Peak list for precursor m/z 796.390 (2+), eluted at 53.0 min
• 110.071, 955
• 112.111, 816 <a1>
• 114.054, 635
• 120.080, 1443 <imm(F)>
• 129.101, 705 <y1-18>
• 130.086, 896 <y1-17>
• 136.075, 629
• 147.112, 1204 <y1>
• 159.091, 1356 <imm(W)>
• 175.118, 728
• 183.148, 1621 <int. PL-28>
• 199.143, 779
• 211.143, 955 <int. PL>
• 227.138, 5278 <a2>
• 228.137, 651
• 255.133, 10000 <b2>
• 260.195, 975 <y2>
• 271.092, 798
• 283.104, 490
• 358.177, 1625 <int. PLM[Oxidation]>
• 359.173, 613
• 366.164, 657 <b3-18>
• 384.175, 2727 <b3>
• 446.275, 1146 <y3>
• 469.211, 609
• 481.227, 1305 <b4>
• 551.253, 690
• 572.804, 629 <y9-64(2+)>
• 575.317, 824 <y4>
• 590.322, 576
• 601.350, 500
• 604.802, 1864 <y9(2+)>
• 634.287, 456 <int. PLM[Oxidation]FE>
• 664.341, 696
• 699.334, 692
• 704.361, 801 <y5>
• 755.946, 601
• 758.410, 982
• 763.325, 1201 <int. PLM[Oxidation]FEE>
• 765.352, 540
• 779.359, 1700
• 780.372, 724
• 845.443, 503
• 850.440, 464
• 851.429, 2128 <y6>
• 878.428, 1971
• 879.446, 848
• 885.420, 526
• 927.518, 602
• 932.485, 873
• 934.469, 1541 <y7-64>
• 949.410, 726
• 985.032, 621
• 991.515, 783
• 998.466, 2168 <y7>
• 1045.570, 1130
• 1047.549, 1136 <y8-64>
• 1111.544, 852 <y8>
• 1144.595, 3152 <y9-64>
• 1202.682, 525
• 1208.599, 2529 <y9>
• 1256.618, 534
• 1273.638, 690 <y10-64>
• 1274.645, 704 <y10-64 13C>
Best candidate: [Delta:H(2)C(2)]-IDEPLM[Oxidation]FEEWIK (85%)
Calculated mass: 1590.7640 Da | Matched intensity: 68% | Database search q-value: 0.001 | Measured neutral mass: 1590.765 Da | Order not fixed by the main ion series: I1-D2

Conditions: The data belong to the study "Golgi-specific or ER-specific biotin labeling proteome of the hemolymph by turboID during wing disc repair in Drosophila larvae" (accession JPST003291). The biological source of the sample is Drosophila melanogaster. Recorded for this sample: material: larval hemolymph; genotype: fat body Mgat2-V5-TurboID (Golgi-targeted); treatment: wing disc ablation. Protein digestion was performed with trypsin. Acquisition: HCD on Q Exactive.